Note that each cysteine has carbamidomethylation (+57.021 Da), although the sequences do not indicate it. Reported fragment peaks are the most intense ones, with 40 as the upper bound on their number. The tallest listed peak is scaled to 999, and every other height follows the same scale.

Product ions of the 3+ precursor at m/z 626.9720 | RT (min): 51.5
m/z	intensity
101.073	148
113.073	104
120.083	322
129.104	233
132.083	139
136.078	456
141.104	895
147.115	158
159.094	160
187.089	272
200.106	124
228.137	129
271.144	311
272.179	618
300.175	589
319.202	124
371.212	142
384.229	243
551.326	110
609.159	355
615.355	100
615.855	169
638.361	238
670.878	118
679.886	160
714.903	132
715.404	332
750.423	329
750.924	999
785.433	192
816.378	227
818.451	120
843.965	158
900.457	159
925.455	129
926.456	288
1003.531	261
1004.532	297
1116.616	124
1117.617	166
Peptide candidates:
* GMIREDNYDFSFSGLK, probability 90%
Chemical formula: C83H123N21O27S | Explained intensity: 20% | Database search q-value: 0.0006 | Organism: Carnobacterium maltaromaticum | Neutral mass: 1877.894 Da
What each peak is:
  120.08 immonium F
  129.10 y1-H2O
  136.08 immonium Y
  147.12 y1
  551.33 y5
  638.36 y6
  785.43 y7
  816.38 b7
  900.46 y8

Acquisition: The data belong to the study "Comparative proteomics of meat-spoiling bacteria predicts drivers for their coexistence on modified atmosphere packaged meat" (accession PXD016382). Recorded for this sample: material: bacterial cells; medium: meat simulation medium; time: exponential growth phase. The protease here was trypsin. MS instrument: Q Exactive HF-X | fragmentation: HCD.